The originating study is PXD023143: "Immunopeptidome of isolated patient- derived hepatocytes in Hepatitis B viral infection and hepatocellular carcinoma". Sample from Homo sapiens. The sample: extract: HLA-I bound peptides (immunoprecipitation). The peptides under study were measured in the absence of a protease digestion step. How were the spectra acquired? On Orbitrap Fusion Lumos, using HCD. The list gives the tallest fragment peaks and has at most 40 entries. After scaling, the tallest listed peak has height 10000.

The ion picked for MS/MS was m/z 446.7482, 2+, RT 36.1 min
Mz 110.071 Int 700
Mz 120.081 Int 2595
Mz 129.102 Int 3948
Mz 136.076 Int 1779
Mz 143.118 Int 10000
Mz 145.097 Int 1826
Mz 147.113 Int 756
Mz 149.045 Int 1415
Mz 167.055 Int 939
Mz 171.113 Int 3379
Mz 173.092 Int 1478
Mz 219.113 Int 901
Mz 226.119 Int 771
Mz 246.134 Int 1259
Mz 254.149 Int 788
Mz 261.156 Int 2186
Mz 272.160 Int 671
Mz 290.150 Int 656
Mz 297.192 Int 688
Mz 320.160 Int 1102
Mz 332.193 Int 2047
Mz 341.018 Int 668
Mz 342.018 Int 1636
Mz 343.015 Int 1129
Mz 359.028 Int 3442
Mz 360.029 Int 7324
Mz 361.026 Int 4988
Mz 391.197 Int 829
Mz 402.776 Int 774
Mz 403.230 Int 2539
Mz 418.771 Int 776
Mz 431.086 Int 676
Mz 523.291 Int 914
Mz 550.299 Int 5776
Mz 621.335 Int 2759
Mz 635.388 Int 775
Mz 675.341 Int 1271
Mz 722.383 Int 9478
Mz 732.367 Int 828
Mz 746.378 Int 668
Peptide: AVTAFAANK
Certainty: 99%
Modifications: none
Mass error: +0.5 ppm
Share of listed intensity explained: 62%
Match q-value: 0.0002
Organism: Homo sapiens
Observed mass: 891.482 Da
Fragment ions: 120.081: immonium F, 129.102: y1-H2O, 143.118: a2, 145.097: TA-CO internal, 147.113: y1, 171.113: b2, 173.092: TA internal, 219.113: AF internal, 254.149: b3-H2O, 261.156: y2, 272.160: b3, 290.150: AFA internal, 320.160: TAF internal, 332.193: y3, 391.197: TAFA internal, 403.230: y4, 550.299: y5, 621.335: y6, 722.383: y7, 746.378: b8